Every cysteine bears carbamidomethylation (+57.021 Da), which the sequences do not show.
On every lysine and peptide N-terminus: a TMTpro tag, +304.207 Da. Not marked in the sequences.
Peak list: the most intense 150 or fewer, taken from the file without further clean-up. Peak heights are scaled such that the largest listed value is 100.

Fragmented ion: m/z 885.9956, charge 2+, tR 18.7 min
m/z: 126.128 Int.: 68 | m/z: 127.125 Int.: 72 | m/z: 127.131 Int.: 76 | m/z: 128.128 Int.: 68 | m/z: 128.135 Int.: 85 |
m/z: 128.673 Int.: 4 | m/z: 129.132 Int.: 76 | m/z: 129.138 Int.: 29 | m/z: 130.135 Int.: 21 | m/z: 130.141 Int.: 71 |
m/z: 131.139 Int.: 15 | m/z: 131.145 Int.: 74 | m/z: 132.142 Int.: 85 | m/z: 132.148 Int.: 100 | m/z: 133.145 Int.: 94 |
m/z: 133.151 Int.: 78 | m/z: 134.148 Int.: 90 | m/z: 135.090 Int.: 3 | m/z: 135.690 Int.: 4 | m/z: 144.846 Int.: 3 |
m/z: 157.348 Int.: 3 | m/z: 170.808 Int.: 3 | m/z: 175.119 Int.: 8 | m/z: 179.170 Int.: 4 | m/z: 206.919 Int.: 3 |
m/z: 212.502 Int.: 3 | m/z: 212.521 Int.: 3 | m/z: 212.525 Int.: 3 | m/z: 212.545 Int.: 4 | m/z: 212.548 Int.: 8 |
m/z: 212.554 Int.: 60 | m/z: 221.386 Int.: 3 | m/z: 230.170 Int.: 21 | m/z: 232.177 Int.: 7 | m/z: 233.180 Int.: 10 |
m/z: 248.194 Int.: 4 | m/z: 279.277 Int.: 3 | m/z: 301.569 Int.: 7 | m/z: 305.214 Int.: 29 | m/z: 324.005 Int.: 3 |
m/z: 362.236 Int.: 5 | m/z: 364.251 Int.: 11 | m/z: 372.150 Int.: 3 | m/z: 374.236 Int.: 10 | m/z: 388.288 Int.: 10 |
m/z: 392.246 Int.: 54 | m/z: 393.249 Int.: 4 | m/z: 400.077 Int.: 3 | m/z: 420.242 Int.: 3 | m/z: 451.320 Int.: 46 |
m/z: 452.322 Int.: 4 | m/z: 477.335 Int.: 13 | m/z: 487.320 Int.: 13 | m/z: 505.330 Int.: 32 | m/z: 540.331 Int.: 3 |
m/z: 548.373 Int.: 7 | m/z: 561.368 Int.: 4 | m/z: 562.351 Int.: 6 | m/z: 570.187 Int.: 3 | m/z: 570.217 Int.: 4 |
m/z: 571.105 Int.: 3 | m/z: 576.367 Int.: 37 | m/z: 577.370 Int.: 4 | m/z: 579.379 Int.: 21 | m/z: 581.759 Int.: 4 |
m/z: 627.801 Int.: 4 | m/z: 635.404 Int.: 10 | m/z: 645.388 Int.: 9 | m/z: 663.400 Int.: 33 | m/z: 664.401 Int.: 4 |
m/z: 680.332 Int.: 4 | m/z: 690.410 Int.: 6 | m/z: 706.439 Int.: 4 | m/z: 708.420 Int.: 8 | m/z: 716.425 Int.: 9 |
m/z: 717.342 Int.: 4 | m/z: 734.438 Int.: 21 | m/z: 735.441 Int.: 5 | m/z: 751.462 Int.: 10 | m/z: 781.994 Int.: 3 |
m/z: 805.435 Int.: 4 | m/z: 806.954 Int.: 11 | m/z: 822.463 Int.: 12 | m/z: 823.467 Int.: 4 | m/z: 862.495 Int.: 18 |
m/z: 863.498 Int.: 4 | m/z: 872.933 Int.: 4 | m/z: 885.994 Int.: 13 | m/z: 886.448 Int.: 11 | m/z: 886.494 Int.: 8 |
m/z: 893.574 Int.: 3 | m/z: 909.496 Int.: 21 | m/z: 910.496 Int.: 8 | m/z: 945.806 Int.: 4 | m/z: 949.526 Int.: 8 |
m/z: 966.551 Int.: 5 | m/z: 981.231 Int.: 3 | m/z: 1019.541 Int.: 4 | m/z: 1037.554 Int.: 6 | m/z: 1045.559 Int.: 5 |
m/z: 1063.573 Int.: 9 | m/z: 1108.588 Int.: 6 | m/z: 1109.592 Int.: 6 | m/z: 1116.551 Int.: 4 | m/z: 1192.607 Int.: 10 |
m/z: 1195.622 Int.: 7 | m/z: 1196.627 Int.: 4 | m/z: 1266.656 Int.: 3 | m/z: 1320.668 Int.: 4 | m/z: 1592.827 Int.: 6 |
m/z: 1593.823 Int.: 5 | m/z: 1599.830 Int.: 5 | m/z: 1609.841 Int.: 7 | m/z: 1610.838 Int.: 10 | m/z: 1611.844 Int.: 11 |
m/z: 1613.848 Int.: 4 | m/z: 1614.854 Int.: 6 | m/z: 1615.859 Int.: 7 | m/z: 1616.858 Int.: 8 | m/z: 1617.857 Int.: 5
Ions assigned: y1 +K 451.320; y2 +Q 579.379; y3 +E 708.420; y4 +N 822.463; y5 +S 909.496; y6 +Q 1037.554; y7 +A 1108.588; y8 +S 1195.622; y9 +A 1266.656; b1 +S 392.246; b2 +L 505.330; b3 +A 576.367; b4 +S 663.400; b5 +A 734.438; b6 +Q 862.495; b7 +S 949.526; b8 +N 1063.573; b9 +E 1192.607; b10 +Q 1320.668; y2-18 561.368; y2-17 562.351; y3-18 690.410; y4-17 805.435; y6-18 1019.541; b2-18 487.320; b4-18 645.388; b5-18 716.425; b8-18 1045.559; a1 364.251; a2 477.335; a3 548.373; a4 635.404; a5 706.439; precursor^2 885.994; int(NEQ) 372.150; intact tag 305.214; reporter 126.128; reporter 127.125; reporter 127.131; reporter 128.128; reporter 128.135; reporter 129.132; reporter 129.138; reporter 130.135; reporter 130.141; reporter 131.139; reporter 131.145; reporter 132.142; reporter 132.148; reporter 133.145; reporter 133.151; reporter 134.148; b1 M+1 393.249; y1 M+1 452.322; b3 M+1 577.370; b4 M+1 664.401; b5 M+1 735.441; y4 M+1 823.467; b6 M+1 863.498; precursor^2 M+1 886.494; y5 M+1 910.496; y7 M+1 1109.592; y8 M+1 1196.627
Putative IDs:
  SLASAQSNEQK	near certain, 99%
Modified residues: only the fixed ones
Molecular formula: C62[13C]14H129N17[15N]4O26
Bond coverage: 10 of 10
Taxon: Rattus norvegicus
Residues the ladder does not order: none

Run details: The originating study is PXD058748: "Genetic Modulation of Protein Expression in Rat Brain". Source organism: Rattus norvegicus. Recorded for this sample: material: whole brain. Proteolysis was carried out with trypsin. Mass spectrometer Orbitrap Fusion, fragmentation HCD.